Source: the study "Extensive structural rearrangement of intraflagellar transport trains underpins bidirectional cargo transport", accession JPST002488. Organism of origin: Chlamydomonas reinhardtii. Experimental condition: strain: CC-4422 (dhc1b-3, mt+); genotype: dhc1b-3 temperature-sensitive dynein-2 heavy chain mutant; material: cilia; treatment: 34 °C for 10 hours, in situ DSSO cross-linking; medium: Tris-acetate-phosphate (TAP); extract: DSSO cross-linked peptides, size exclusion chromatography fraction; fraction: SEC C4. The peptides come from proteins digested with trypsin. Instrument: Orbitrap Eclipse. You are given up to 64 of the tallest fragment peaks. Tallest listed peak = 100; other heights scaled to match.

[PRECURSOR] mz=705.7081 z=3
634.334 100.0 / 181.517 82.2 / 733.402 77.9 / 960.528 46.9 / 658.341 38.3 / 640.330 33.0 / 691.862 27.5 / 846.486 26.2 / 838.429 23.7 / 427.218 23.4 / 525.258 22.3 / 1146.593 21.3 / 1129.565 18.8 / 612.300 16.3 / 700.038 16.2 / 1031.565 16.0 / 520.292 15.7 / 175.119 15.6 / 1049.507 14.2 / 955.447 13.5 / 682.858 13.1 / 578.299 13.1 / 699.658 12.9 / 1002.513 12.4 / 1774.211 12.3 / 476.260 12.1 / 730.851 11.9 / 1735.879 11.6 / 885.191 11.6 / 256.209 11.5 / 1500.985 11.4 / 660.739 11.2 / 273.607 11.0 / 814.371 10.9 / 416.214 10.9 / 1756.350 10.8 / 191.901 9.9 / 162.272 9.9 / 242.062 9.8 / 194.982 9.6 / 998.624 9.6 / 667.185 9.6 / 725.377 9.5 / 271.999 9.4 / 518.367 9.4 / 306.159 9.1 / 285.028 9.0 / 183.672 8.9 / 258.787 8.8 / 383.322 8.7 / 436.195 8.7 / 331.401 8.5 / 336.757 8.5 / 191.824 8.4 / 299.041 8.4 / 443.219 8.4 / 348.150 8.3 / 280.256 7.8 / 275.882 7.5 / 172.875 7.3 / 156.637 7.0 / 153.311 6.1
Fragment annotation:
175.119 → y1
306.159 → y2
416.214 → internal KESA
427.218 → internal PTLD
476.260 → b9-H2O(2+)
520.292 → y4
578.299 → b11(2+)
612.300 → internal PTLDAN
634.334 → y5
640.330 → b6-H2O
658.341 → b6
682.858 → b13-H2O(2+)
691.862 → b13(2+)
700.038 → parent-NH3(3+)
733.402 → y6
838.429 → b8-H2O
846.486 → y7
960.528 → y8
1031.565 → y9
1129.565 → y10-NH3
1146.593 → y10
Suggested sequence: ELKESAPTLDANLVNTLMR
Certainty: near certain
Other contenders: none close
Elemental formula: C90H155N25O31S
Calculated mass: 2114.1042 Da
Mass error: -0.8 ppm
Explained intensity: 54%
From protein: AAA+ ATPase domain-containing protein (CHLRE_02g107050v5, A0A2K3E2P7)
Protein's organism: Chlamydomonas reinhardtii
Observed mass: 2114.102 Da